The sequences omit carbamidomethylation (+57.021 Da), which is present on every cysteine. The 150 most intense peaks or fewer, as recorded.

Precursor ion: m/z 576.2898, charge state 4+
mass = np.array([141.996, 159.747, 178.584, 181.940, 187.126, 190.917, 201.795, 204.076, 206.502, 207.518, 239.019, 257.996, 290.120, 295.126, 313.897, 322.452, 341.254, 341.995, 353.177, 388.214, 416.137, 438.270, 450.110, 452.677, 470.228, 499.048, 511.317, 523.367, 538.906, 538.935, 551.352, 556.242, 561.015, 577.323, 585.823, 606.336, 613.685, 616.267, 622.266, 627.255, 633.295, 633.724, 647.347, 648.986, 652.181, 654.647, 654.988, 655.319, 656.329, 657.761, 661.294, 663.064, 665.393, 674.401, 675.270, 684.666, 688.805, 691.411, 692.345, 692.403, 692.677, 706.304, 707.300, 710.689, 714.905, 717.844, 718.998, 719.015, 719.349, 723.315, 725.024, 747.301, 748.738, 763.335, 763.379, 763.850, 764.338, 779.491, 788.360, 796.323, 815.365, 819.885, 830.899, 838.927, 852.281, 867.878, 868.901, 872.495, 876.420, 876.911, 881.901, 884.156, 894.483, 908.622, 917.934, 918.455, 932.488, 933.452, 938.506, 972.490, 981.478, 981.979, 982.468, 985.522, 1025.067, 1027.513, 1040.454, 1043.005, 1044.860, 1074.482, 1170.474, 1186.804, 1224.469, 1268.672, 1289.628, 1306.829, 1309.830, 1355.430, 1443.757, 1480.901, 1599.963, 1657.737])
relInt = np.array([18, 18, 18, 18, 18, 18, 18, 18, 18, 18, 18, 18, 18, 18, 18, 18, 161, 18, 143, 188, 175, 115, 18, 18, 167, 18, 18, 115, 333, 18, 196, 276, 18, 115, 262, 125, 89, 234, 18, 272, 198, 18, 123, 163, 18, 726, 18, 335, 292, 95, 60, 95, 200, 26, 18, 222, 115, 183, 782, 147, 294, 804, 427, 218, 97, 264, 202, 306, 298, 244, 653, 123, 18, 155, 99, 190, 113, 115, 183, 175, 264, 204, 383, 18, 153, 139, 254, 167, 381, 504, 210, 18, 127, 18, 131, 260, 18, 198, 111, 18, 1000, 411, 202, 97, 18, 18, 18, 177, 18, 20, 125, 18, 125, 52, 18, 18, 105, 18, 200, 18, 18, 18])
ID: no confident match
Measured neutral mass: 2301.130 Da

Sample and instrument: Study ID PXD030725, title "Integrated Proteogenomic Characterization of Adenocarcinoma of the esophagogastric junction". This sample is of Homo sapiens origin. Recorded for this sample: material: esophagogastric junction tissue. Peptides were produced with trypsin as the protease. The peptides were measured on autoflex.